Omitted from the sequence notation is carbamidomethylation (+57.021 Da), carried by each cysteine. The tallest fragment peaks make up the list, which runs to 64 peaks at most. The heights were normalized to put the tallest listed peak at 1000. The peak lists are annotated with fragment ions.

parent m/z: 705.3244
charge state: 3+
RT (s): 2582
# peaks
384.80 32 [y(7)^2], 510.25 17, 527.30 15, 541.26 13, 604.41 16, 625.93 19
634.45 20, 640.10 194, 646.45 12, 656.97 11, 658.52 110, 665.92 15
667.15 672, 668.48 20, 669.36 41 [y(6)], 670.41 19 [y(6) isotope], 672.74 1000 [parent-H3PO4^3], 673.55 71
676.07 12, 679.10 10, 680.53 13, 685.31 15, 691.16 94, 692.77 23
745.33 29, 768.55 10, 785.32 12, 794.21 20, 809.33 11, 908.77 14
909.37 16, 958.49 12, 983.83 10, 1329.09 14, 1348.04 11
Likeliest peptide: AES(+79.97)PAGRVSDES(+79.97)VLPLAQK
Confidence in the match: 0.50
Competing matches: AES(+79.97)PAGRVS(+79.97)DESVLPLAQK (prob. 0.35)
Too few site-determining ions to place the modification firmly.
From protein: Apoptotic chromatin condensation inducer in the nucleus (Acin1, Q9JIX8)
Neutral mass: 2112.951 Da

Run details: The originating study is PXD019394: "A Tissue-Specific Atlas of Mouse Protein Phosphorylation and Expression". Species sampled: Mus musculus. Protease used: trypsin. Mass spectrometer LTQ Orbitrap, fragmentation CID. Expect fragment mass errors of up to 0.5 m/z.